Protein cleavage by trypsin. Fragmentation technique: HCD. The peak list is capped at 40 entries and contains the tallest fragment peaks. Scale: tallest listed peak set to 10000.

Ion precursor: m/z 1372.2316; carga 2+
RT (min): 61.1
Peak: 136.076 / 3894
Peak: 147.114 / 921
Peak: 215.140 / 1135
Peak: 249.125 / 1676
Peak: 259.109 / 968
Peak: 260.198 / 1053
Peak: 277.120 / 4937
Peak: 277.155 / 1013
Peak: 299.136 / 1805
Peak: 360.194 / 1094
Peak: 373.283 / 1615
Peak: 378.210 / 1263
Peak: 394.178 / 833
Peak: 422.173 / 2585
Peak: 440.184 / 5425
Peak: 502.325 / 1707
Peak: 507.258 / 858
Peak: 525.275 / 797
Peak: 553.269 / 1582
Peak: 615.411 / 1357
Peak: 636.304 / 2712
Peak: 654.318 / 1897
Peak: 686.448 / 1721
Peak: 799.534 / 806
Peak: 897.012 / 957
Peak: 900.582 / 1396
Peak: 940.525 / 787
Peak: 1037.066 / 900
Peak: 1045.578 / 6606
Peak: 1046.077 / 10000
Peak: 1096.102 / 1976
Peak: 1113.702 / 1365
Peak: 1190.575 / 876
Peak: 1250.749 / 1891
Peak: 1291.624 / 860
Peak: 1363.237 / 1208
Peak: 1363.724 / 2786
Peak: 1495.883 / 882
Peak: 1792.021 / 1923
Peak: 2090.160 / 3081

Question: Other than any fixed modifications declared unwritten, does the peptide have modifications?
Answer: No modifications to list.

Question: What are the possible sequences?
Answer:
1. EFYLTPNSPAEMLHNVTLALELLK (prob. 0.99)

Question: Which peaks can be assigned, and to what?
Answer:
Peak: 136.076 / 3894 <imm(Y)>
Peak: 147.114 / 921 <y1>
Peak: 215.140 / 1135 <int. LT>
Peak: 249.125 / 1676 <a2>
Peak: 259.109 / 968 <b2-H2O>
Peak: 260.198 / 1053 <y2>
Peak: 277.120 / 4937 <b2>
Peak: 277.155 / 1013 <int. YL>
Peak: 299.136 / 1805 <int. PNS>
Peak: 360.194 / 1094 <n/a>
Peak: 373.283 / 1615 <y3>
Peak: 378.210 / 1263 <n/a>
Peak: 394.178 / 833 <n/a>
Peak: 422.173 / 2585 <b3-H2O>
Peak: 440.184 / 5425 <b3>
Peak: 502.325 / 1707 <y4>
Peak: 507.258 / 858 <n/a>
Peak: 525.275 / 797 <a4>
Peak: 553.269 / 1582 <b4>
Peak: 615.411 / 1357 <y5>
Peak: 636.304 / 2712 <b5-H2O>
Peak: 654.318 / 1897 <b5>
Peak: 686.448 / 1721 <y6>
Peak: 799.534 / 806 <y7>
Peak: 897.012 / 957 <n/a>
Peak: 900.582 / 1396 <y8>
Peak: 940.525 / 787 <n/a>
Peak: 1037.066 / 900 <y19-NH3^2>
Peak: 1045.578 / 6606 <y19^2>
Peak: 1046.077 / 10000 <y19^2 iso1>
Peak: 1096.102 / 1976 <y20^2>
Peak: 1113.702 / 1365 <y10>
Peak: 1190.575 / 876 <n/a>
Peak: 1250.749 / 1891 <y11>
Peak: 1291.624 / 860 <n/a>
Peak: 1363.237 / 1208 <p-H2O^2>
Peak: 1363.724 / 2786 <p-NH3^2>
Peak: 1495.883 / 882 <n/a>
Peak: 1792.021 / 1923 <y16>
Peak: 2090.160 / 3081 <y19>